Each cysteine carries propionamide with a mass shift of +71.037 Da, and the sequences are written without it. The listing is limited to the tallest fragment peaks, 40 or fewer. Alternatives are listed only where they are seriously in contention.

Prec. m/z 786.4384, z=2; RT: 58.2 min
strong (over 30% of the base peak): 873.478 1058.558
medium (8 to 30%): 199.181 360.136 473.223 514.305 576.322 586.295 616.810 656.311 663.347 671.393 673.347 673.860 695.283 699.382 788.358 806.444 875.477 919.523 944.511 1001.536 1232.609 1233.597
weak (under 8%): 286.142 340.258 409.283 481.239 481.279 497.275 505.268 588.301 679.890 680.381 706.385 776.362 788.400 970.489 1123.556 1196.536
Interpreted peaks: 505.268: y4; 663.347: y6 +SA; 873.478: y8 +PL; 944.511: y9 +A; 1001.536: y10 +G; 1058.558: y11 +G; 1232.609: y12 +C; 616.810: y12^2+; 673.347: y13^2+ +L; 340.258: b3 +LLL; 514.305: b4 +C; 699.382: b7 +GGA; 199.181: a2; 671.393: a7; 360.136: int CGGA
Best hit: LLLCGGAPLSATTQR
P(correct): 0.99
Lower-ranked matches: none
Mods: only the fixed ones | Molecular formula: C67H118N20O21S | Mass error: +7.7 ppm | Matched intensity: 60% | Bond coverage: 8 of 14 | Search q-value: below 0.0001 | Protein: Fatty acid CoA ligase Acsl3 (ACSL3, O95573) | Location: 447-461 | Species: Homo sapiens

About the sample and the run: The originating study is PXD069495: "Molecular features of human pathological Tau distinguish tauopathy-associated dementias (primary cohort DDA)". Species: Homo sapiens. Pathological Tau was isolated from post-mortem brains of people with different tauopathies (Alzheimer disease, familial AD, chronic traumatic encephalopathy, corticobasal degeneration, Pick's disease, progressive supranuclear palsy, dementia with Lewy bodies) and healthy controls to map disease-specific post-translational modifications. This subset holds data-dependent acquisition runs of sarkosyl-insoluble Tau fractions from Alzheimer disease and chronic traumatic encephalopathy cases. The digest was prepared with trypsin. The peptides were measured on timsTOF Pro.